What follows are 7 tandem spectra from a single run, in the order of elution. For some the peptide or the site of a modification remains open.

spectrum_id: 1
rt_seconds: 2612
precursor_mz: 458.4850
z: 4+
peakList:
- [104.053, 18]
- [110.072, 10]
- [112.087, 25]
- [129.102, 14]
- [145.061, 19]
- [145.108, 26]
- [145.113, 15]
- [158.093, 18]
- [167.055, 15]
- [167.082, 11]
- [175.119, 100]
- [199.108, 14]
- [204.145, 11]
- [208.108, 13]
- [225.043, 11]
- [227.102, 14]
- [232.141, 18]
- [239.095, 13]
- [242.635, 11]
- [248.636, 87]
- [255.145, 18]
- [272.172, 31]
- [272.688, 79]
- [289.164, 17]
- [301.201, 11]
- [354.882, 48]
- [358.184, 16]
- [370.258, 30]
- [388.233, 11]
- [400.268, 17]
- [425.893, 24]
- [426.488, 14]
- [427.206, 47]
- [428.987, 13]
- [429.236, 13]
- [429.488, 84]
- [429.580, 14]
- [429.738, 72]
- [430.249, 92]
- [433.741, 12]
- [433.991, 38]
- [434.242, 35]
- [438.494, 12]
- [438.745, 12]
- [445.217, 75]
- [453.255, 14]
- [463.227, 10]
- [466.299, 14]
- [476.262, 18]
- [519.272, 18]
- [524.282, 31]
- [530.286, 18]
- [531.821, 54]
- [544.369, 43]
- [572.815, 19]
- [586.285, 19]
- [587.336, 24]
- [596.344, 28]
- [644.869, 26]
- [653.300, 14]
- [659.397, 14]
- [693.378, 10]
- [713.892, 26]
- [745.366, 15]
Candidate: [+144.1021]-SGSS[+79.9663]PEMK[+144.1021]DK[+144.1021]PR - 0.50 or [+144.1021]-SGS[+79.9663]SPEMK[+144.1021]DK[+144.1021]PR - 0.50
Peak labels under the best match: {"y_1": 175.119, "y_8+++": 430.249, "y_3++": 272.688, "b_4-H3PO4": 445.217, "y_6++": 531.821, "y_6+++": 354.882, "y_3": 544.369, "p-H3PO4++++": 433.991, "p-H3PO4++++ isotope": 434.242, "y_2": 272.172, "int K[+144.1021]P": 370.258, "y_7++": 596.344, "y_8++": 644.869, "cleaved tag": 145.108, "immonium R-NH3": 112.087, "y_7-H2O++": 587.336, "int GS": 145.061, "immonium M": 104.053, "b_1": 232.141, "int MK[+144.1021]D": 519.272, "y_2-NH3": 255.145, "y_1-NH3": 158.093, "b_2": 289.164, "b_3-H2O": 358.184, "int PEMK[+144.1021]D": 745.366, "int PE": 227.102, "y_5++": 466.299, "y_4": 659.397, "int PE-CO": 199.108, "int K[+144.1021]D": 388.233, "a_1": 204.145}

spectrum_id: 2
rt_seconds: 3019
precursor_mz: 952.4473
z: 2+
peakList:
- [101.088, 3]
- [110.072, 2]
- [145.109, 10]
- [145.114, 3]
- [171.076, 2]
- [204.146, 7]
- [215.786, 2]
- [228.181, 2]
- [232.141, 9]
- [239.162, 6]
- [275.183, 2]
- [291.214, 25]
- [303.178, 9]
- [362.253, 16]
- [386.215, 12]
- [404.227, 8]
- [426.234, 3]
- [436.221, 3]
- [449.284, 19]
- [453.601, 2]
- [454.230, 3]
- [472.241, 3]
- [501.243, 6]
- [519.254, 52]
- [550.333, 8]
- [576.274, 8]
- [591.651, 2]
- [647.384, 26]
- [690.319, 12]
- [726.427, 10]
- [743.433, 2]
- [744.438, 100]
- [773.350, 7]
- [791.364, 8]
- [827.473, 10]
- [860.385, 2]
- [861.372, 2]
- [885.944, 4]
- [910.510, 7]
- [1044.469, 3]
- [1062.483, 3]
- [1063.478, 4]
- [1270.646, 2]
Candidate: [+144.1021]-SATDGNTSTT[+79.9663]PPTSAK[+144.1021] - 0.90 or [+144.1021]-SATDGNTS[+79.9663]TTPPTSAK[+144.1021] - 0.05
Peak labels under the best match: {"y_6": 744.438, "b_4": 519.254, "y_5": 647.384, "y_1": 291.214, "y_3": 449.284, "y_2": 362.253, "b_6": 690.319, "b_3-H2O": 386.215, "cleaved tag": 145.109, "y_7-H3PO4": 827.473, "y_6-H2O": 726.427, "b_2": 303.178, "b_1": 232.141, "y_4": 550.333, "b_7": 791.364, "b_5": 576.274, "b_3": 404.227, "a_1": 204.146, "b_7-H2O": 773.350, "b_4-H2O": 501.243, "b_10-H3PO4 isotope": 1063.478, "int PPTSA": 454.230, "b_10-H3PO4": 1062.483, "b_8-H2O": 860.385, "a_2": 275.183, "b_8-NH3": 861.372}

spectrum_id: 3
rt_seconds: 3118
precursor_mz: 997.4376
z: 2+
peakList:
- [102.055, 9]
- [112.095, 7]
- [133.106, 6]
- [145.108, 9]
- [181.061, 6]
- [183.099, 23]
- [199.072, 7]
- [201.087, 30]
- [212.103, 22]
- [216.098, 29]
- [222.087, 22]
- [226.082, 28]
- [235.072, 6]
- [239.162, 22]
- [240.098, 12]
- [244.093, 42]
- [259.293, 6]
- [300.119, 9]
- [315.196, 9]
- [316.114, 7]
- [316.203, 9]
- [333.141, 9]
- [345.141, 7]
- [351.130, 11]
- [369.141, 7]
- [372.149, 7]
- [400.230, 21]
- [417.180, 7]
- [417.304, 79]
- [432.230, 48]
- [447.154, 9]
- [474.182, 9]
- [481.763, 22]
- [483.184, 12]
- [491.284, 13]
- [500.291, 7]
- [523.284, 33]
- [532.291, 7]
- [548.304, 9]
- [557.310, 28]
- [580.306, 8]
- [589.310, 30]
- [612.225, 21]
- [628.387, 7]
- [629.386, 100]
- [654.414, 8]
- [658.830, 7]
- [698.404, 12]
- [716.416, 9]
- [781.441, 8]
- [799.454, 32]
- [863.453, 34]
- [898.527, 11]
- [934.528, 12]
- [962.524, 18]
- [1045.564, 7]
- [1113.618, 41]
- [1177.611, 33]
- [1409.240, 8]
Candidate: [+144.1021]-K[+144.1021]PDSM[+15.9949]VTNSS[+79.9663]TENEA - 0.50 or [+144.1021]-K[+144.1021]PDSM[+15.9949]VTNS[+79.9663]STENEA - 0.25 or [+144.1021]-K[+144.1021]PDSM[+15.9949]VTNSST[+79.9663]ENEA - 0.25
Peak labels under the best match: {"b_3": 629.386, "b_1": 417.304, "b_8-CH4SO": 1113.618, "b_5": 863.453, "b_7-H2O++": 523.284, "b_8": 1177.611, "b_5-CH4SO": 799.454, "b_8++": 589.310, "y_2-H2O": 201.087, "b_6": 962.524, "b_4-H2O": 698.404, "a_6": 934.528, "b_6-CH4SO": 898.527, "immonium E": 102.055, "int PDS": 300.119, "y_3": 333.141, "cleaved tag": 145.108, "int PDSM[+15.9949]": 447.154, "b_4": 716.416, "int TENE": 474.182, "b_8-H2O++": 580.306, "b_7-H2O": 1045.564, "y_3-NH3": 316.114, "b_7++": 532.291, "int TEN": 345.141}

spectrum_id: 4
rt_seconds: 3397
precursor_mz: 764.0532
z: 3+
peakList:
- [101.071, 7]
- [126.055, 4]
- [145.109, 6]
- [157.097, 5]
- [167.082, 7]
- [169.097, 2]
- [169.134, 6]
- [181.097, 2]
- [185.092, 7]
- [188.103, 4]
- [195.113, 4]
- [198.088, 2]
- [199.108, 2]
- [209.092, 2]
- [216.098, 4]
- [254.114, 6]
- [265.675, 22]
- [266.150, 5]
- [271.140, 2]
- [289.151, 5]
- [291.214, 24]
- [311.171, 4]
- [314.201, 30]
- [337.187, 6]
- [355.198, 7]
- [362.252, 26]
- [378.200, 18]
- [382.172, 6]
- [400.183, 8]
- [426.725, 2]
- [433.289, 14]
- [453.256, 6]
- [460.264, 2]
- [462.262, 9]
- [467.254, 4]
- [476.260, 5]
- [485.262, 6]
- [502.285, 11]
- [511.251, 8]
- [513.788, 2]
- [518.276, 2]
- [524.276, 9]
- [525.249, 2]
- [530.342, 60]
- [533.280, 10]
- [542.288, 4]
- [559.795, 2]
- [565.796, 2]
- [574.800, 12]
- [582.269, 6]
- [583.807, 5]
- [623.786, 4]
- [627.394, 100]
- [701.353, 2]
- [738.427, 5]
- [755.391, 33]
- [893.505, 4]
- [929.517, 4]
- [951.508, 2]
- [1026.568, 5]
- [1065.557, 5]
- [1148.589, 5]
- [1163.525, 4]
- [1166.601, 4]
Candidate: [+144.1021]-NSRPSS[+79.9663]PVNTPSSQPPAAK[+144.1021] - 0.85 or [+144.1021]-NSRPS[+79.9663]SPVNTPSSQPPAAK[+144.1021] - 0.15
Peak labels under the best match: {"y_5": 627.394, "y_4": 530.342, "b_6-H3PO4": 755.391, "y_5++": 314.201, "y_2": 362.252, "y_1": 291.214, "y_4++": 265.675, "b_6-H3PO4++": 378.200, "y_3": 433.289, "b_3": 502.285, "b_9-H3PO4++": 533.280, "int NTPS": 400.183, "int PS": 185.092, "immonium Q": 101.071, "int PS-H2O": 167.082, "b_9++": 582.269, "cleaved tag": 145.109, "b_3-NH3": 485.262, "int PPAA": 337.187, "y_6-NH3": 738.427, "y_9": 1026.568, "int PS-CO": 157.097, "b_10-H3PO4++": 583.807, "int PPA": 266.150, "b_9-H3PO4": 1065.557, "b_8-H3PO4++": 476.260, "int PP": 195.113, "b_10-H3PO4": 1166.601, "y_8": 929.517, "b_10-H2O++": 623.786, "b_9": 1163.525, "int PVN": 311.171, "int NT": 216.098, "int NT-CO": 188.103, "int TP-H2O": 181.097, "int PA": 169.097, "b_7-H3PO4++": 426.725, "b_8-H3PO4": 951.508, "int NT-H2O": 198.088, "y_9++": 513.788, "b_8++": 525.249, "int TP": 199.108}

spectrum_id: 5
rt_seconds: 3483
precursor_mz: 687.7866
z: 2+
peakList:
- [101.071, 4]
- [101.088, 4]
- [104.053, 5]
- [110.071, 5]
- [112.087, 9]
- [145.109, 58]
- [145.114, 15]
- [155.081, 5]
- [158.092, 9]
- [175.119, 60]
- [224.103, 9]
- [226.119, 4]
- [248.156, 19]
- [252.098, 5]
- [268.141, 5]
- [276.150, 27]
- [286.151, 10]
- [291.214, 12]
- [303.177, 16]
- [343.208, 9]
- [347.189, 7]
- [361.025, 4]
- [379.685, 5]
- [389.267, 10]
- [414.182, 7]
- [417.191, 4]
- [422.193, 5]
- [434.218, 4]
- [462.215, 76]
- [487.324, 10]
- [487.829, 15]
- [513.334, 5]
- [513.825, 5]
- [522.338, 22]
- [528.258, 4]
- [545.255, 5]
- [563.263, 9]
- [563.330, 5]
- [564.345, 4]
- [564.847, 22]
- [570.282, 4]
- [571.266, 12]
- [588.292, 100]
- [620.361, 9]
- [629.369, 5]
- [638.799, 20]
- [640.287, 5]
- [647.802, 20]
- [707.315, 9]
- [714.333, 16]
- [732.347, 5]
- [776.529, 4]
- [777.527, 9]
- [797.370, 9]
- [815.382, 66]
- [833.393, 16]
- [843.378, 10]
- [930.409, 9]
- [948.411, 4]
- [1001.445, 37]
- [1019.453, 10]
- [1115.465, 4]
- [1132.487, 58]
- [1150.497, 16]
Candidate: [+144.1021]-MADTGS[+79.9663]PGMQR - 0.98
Peak labels: {"y_5": 588.292, "b_3": 462.215, "y_8-H3PO4": 815.382, "y_1": 175.119, "cleaved tag": 145.109, "y_10-H3PO4": 1001.445, "b_1": 276.150, "p-H3PO4++": 638.799, "a_1": 248.156, "y_7-H3PO4": 714.333, "y_2": 303.177, "y_5-NH3": 571.266, "b_8-H3PO4": 843.378, "y_2-NH3": 286.151, "immonium R-NH3": 112.087, "y_1-NH3": 158.092, "y_9-H3PO4": 930.409, "b_4": 563.263, "b_2": 347.189, "int PGMQ": 414.182, "int PG": 155.081, "immonium M": 104.053, "b_4-H2O": 545.255, "y_3": 434.218, "immonium Q": 101.071, "y_3-NH3": 417.191}

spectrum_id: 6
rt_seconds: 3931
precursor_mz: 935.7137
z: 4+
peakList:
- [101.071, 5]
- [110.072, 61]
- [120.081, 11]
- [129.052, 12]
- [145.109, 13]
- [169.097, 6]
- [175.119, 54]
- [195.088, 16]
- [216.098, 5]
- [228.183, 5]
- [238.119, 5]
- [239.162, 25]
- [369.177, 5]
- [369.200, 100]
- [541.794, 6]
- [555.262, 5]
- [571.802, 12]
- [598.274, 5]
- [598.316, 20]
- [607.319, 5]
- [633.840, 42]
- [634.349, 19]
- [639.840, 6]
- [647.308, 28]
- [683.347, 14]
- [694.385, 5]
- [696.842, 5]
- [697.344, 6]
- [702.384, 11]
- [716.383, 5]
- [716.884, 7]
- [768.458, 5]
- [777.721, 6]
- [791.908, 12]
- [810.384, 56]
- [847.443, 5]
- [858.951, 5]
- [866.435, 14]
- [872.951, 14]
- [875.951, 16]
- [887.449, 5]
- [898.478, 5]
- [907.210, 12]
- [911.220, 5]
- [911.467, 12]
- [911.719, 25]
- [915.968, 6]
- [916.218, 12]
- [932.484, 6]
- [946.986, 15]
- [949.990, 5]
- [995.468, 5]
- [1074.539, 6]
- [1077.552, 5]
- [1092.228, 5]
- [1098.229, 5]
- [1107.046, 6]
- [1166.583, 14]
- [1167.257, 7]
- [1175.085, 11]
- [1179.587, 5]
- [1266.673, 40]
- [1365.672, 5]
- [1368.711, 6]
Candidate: [+144.1021]-RRS[+79.9663]LEPSENVHGAGGAFPASQTPSK[+144.1021]PASADGHR - 0.90
Peak labels: {"y_3": 369.200, "immonium H": 110.072, "y_8": 810.384, "y_1": 175.119, "y_11++": 633.840, "y_11": 1266.673, "b_9++": 647.308, "p-H3PO4++++ 2nd isotope": 911.719, "b_9-H3PO4++": 598.316, "y_16++": 875.951, "int HG": 195.088, "b_16-H3PO4++": 872.951, "b_5": 866.435, "cleaved tag": 145.109, "y_14++": 791.908, "p-H3PO4++++ isotope": 911.467, "immonium F": 120.081, "b_11-H3PO4++ isotope": 716.884, "b_10++ isotope": 697.344, "int PA": 169.097, "y_9++": 541.794, "y_5": 555.262, "p-H3PO4++++": 911.220, "y_21++": 1077.552, "b_10++": 696.842, "b_5-H3PO4": 768.458, "b_11-H3PO4++": 716.383, "b_17++": 995.468, "int SQ": 216.098, "immonium Q": 101.071}

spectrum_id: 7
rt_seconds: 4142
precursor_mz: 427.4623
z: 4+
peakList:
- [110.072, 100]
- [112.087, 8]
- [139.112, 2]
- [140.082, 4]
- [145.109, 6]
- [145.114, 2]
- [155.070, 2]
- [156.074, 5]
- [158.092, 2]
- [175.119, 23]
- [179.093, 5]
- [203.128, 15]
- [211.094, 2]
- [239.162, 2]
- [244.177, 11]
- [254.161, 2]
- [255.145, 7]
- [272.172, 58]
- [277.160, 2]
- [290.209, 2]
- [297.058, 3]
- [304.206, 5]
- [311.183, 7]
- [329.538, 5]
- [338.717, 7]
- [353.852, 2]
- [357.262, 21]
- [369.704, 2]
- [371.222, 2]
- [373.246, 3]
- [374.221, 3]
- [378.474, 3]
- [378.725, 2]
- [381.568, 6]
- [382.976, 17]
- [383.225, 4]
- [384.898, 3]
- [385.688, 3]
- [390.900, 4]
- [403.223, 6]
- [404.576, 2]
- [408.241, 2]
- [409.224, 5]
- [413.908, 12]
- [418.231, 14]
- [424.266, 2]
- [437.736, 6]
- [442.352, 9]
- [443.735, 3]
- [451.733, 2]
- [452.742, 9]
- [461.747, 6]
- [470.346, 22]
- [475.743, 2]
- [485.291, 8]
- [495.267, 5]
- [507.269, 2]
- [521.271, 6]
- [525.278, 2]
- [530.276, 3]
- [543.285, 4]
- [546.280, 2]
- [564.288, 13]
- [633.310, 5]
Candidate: [+144.1021]-VLLHS[+79.9663]PGRPSS[+79.9663]PR - 0.95
Peak labels: {"immonium H": 110.072, "y_2": 272.172, "y_1": 175.119, "b_3": 470.346, "b_2": 357.262, "y_8-H3PO4++": 418.231, "b_1": 244.177, "a_3": 442.352, "immonium R-NH3": 112.087, "b_5-H3PO4++": 338.717, "y_2-NH3": 255.145, "int PGR": 311.183, "cleaved tag": 145.109, "b_4++": 304.206, "int PGRPS": 495.267, "y_5-H3PO4": 525.278, "y_1-NH3": 158.092, "y_7-H3PO4++": 369.704, "y_2-H2O": 254.161}

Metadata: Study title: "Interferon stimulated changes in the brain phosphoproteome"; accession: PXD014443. The sample derives from Mus musculus. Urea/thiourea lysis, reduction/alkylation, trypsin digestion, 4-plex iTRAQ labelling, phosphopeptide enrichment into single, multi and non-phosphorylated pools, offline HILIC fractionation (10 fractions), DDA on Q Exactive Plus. Sample conditions: material: primary astrocytes; extract: singly phosphorylated peptides; fraction: 2. The sample was digested using trypsin.